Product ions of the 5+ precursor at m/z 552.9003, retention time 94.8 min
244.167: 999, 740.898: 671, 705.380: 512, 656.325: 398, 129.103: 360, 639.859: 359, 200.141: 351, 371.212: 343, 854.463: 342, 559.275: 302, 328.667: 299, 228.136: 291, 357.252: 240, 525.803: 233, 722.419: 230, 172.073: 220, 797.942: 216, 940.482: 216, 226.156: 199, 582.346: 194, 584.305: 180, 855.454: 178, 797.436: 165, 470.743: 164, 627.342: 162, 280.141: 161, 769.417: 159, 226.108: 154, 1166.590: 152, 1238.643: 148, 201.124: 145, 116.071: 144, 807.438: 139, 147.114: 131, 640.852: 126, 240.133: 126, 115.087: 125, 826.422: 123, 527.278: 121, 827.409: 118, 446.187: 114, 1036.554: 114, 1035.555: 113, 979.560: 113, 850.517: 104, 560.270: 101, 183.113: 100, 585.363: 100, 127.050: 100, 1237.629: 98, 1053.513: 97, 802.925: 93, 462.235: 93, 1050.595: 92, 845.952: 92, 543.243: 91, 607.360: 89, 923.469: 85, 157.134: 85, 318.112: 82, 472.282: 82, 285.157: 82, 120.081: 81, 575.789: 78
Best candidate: LSKDDPLGNINLAMDIAEKHLDIPK [0.99]
Modifications: none
Molecular formula: C121H202N32O39S
Error: +4.5 ppm
Bonds covered: 20 of 24
Protein match: Alpha-actinin-2 isoform X1 (ACTN2, A0A6J0T6C4)
Location: 204-228
Observed mass: 2759.465 Da
Assignments:
- 129.103: y1-H2O
- 147.114: y1
- 172.073: int. GN
- 183.113: b2-H2O
- 200.141: int. NI-CO
- 201.124: b2
- 226.156: y2-H2O
- 228.136: int. NI
- 244.167: y2
- 280.141: b5++
- 285.157: int. LGN
- 318.112: int. AMD
- 328.667: b6++
- 357.252: y3
- 446.187: int. SKDD
- 470.743: b9++
- 472.282: y4
- 525.803: y9++
- 527.278: b10++
- 559.275: b5
- 575.789: b11-NH3++
- 582.346: y10++
- 584.305: b11++
- 585.363: y5
- 639.859: y11++
- 640.852: b12++
- 656.325: b6
- 705.380: y12++
- 722.419: y6
- 740.898: y13++
- 769.417: b7
- 797.436: y14++
- 797.942: y14++ isotope
- 845.952: y15-NH3++
- 850.517: y7
- 854.463: y15++
- 940.482: b9
- 979.560: y8
- 1035.555: b10-H2O
- 1036.554: b10-H2O isotope
- 1050.595: y9

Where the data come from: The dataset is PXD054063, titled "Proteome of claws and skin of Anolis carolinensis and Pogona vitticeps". Species in the dataset: Anolis carolinensis and Pogona vitticeps. Conditions of this sample: material: back skin. The digesting enzyme was trypsin. The fragmentation method was HCD, and the measurements were made on Orbitrap Exploris 480.